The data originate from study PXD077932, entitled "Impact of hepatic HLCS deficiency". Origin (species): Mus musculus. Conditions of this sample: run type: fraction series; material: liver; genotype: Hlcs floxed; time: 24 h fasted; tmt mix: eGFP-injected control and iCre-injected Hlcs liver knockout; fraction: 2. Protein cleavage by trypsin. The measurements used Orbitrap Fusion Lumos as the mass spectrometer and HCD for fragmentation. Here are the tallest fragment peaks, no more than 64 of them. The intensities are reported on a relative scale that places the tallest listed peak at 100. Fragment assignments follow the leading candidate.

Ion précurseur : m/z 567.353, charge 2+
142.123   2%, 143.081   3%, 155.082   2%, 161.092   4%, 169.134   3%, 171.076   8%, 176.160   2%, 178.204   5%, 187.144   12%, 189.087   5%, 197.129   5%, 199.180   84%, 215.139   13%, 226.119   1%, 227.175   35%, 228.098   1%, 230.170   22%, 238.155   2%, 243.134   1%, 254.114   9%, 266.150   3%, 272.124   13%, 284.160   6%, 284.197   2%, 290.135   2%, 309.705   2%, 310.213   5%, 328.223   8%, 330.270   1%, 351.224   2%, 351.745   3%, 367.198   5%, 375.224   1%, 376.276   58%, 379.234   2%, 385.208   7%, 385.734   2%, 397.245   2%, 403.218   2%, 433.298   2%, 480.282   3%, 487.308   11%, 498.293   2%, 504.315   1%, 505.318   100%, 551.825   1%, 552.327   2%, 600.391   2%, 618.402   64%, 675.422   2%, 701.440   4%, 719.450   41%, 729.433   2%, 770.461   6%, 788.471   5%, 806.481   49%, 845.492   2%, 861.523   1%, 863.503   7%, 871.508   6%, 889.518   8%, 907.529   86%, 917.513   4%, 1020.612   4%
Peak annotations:
mz,ion
376.276,y1 +K[TMT6plex]
505.318,y2 +E
618.402,y3 +L
719.450,y4 +T
806.481,y5 +S
907.529,y6 +T
1020.612,y7 +I
227.175,b2 +II
328.223,b3 +T
487.308,y2-H2O
600.391,y3-H2O
701.440,y4-H2O
351.224,y4-H2O^2+
788.471,y5-H2O
889.518,y6-H2O
310.213,b3-H2O
397.245,b4-H2O
498.293,b5-H2O
199.180,a2
161.092,internal TS-CO
171.076,internal TS-H2O
187.144,internal IT-CO
189.087,internal TS
197.129,internal IT-H2O
215.139,internal IT
243.134,internal LE
272.124,internal TST-H2O
290.135,internal TST
403.218,internal ITST
230.170,cleaved tag
Sequences that fit:
1) IITSTLEK[TMT6plex], probability 0.99
Modified residues: a TMT 6/10/11-plex tag on K8
Molecular formula: C48[13C]4H93N10[15N]O16
Monoisotopic mass: 1132.6906 Da
Backbone bonds with an ion: 7 of 7
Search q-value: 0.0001
From protein: Peroxisomal bifunctional enzyme (Ehhadh, Q9DBM2)
Protein's organism: Mus musculus
Observed mass: 1132.691 Da
Residues whose order the peaks leave open: none